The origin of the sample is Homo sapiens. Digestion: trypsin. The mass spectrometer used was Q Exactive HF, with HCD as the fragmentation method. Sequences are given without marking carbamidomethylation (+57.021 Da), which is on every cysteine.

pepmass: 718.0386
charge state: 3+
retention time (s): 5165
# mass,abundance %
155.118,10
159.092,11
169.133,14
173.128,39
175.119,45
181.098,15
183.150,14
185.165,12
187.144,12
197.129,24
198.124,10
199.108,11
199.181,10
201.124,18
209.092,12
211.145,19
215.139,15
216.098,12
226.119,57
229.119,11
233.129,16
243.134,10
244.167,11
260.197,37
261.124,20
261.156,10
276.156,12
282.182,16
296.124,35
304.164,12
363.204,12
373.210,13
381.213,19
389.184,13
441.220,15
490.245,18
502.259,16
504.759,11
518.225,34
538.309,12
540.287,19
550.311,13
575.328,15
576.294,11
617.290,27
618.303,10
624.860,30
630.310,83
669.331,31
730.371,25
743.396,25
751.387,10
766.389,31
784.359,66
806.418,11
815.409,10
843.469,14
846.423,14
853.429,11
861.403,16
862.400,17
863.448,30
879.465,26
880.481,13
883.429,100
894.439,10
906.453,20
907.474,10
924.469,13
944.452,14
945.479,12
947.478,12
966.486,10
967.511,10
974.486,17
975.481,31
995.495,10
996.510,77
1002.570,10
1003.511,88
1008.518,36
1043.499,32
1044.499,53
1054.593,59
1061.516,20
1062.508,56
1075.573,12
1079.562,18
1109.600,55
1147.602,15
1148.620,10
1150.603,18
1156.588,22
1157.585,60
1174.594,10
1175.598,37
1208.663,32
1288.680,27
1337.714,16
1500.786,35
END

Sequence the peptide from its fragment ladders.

At charge 3+, a precursor m/z of 718.0386 gives a neutral mass of 2151.094 Da.

From a start of water plus a proton (19.018), the y ions read from the C-terminal end:
y1 175.119: +156.101 = R
y2 304.164: +129.045 = E
y3 441.220: +137.056 = H
y4 540.287: +99.067 = V
y5 669.331: +129.044 = E
y6 784.359: +115.028 = D
y7 883.429: +99.070 = V
y8 996.510: +113.081 = L/I
y9 1109.600: +113.090 = L/I
y10 1208.663: +99.063 = V
y11 1337.714: +129.051 = E
y12 1500.786: +163.072 = Y
Beyond the last y ion, up to the whole peptide (MH+): 651.32 = residues left unassigned

For the b series, read from the N-terminus and start from a proton (1.007):
b? 944.452: +943.445 = residues left unassigned
b? 1156.588: +212.136 = possibly L/I + V (order not shown)

Reading, N- to C-terminus: <651.32>YEVLLVDEVHER (unresolved stretches are given as masses). L stands for leucine or isoleucine, which have the same mass.

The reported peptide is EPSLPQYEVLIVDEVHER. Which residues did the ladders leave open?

651.32 Da is EPSLPQ, whose residues add up to 651.323.
Total: 2151.085 Da calculated, 2151.094 Da from the precursor.

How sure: firm, 99%
Ions assigned: 175.119 (y1) | 304.164 (y2) | 441.220 (y3) | 540.287 (y4) | 669.331 (y5) | 784.359 (y6) | 883.429 (y7) | 996.510 (y8) | 1109.600 (y9) | 1208.663 (y10) | 1337.714 (y11) | 1500.786 (y12) | 863.448 (y14++) | 944.452 (b8) | 1043.499 (b9) | 1156.588 (b10) | 490.245 (y8-NH3++) | 806.418 (y13-NH3++) | 1003.511 (y17-NH3++) | 209.092 (b2-H2O) | 296.124 (b3-H2O) | 199.108 (a2) | 389.184 (internal PQY) | 518.225 (internal PQYE) | 617.290 (internal PQYEV)